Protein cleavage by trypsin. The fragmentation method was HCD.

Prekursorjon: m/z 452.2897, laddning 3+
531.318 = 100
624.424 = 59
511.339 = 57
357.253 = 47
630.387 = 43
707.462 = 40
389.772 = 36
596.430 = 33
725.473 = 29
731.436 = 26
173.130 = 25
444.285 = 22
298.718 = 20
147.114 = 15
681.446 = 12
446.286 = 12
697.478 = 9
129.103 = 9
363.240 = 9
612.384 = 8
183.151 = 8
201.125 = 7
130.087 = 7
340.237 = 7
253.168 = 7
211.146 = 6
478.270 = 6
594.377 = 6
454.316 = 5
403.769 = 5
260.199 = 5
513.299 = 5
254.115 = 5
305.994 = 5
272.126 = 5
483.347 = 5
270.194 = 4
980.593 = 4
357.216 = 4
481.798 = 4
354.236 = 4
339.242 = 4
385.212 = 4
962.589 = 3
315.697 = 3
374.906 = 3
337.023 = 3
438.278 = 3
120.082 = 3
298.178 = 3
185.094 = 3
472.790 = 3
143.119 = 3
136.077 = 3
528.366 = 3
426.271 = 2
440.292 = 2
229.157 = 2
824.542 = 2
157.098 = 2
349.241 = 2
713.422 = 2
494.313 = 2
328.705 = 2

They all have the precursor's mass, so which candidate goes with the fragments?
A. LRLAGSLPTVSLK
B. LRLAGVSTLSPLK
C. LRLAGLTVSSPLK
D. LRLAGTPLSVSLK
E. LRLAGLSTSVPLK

Final answer: C, LRLAGLTVSSPLK.

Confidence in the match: very strong
Peak identities:
147.114: y1
260.199: y2
357.253: y3
444.285: y4
531.318: y5
630.387: y6
315.697: y6^2+
731.436: y7
270.194: b2
454.316: b4
511.339: b5
624.424: b6
725.473: b7
363.240: b7^2+
824.542: b8
129.103: y1-18
130.087: y1-17
339.242: y3-18
426.271: y4-18
713.422: y7-18
357.216: y7-18^2+
253.168: b2-17
494.313: b5-17
707.462: b7-18
354.236: b7-18^2+
403.769: b8-18^2+
980.593: b10-18
483.347: a5
596.430: a6
697.478: a7
446.286: p-18^3+
157.098: internal SP-28
173.130: internal TV-28
183.151: internal PL-28
185.094: internal SP
201.125: internal TV
211.146: internal PL
254.115: internal SSP-18
272.126: internal SSP
298.178: internal SPL
385.212: internal SSPL